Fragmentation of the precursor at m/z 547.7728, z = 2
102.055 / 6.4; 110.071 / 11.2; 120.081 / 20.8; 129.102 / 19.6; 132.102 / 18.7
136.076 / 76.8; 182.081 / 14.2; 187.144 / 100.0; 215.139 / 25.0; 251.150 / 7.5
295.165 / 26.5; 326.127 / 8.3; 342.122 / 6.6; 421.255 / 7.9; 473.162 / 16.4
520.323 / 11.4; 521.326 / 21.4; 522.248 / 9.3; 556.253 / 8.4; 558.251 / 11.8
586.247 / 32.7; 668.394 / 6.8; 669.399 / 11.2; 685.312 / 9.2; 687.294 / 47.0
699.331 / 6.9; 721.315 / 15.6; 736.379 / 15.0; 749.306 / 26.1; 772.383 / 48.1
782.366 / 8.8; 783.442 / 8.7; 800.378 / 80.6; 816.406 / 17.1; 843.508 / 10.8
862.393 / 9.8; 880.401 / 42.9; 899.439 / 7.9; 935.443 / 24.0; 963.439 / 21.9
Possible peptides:
1. TLM(ox)GHMLYL | likely, 80%
2. TLMGHM(ox)LYL | unlikely, 20%
Source protein: HBS1-like protein (HBS1L, Q9Y450) | Location: 275-283 | Observed mass: 1093.531 Da
Peak annotations (first sequence): y1 at 132.102, y2 at 295.165, y7 at 880.401, b2 at 215.139, b5 at 556.253, b6 at 687.294, b7 at 800.378, b8 at 963.439, y7-CH4SO at 816.406, b7-CH4SO at 736.379, b7-H2O at 782.366, b8-CH4SO at 899.439, a2 at 187.144, a7 at 772.383, a8 at 935.443, internal GHM at 326.127, internal M(ox)GH at 342.122, internal M(ox)GHM at 473.162, imm H at 110.071, imm Y at 136.076

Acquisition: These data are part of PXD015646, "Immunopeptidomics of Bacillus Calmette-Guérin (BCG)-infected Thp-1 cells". Sample conditions: organism: Homo sapiens infected with Mycobacterium bovis BCG; strain: THP-1; material: macrophage-like cells (PMA-differentiated); treatment: infection with BCG-GFP; extract: HLA class I-bound peptides (W6/32 immunoprecipitation); fraction: pooled even HPLC fractions. The samples were not digested with a protease. Source instrument: Orbitrap Fusion Lumos.